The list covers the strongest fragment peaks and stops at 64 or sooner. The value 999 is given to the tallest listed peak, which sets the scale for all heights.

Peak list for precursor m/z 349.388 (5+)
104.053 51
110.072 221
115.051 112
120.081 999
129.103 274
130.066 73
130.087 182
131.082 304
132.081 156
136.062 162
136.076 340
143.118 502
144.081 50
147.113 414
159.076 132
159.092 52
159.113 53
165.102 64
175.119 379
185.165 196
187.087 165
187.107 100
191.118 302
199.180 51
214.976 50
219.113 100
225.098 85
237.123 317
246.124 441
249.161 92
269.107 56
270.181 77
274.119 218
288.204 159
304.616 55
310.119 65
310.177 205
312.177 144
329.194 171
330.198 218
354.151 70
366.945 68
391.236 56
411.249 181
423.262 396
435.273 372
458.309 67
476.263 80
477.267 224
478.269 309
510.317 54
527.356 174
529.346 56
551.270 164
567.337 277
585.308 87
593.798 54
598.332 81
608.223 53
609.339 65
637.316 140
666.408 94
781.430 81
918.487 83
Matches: {"LVSAVSHMHDVGVVHR": 0.99}
Modifications: none; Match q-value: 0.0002; Measured neutral mass: 1741.904 Da; Order not fixed by the main ion series: L1-V5, H7-M8
Peak identities:
175.119	y1
312.177	y2
411.249	y3
510.317	y4
567.337	y5
666.408	y6
781.430	y7
918.487	y8
593.798	y10^2
637.316	y11^2
185.165	a2
104.053	immonium M
110.072	immonium H

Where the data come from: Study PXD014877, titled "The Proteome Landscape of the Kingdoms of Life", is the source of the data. The sample: organism: Gallus gallus; fraction: high-pH fraction 7. Digested with trypsin. Note that the data were acquired on Q Exactive with HCD fragmentation.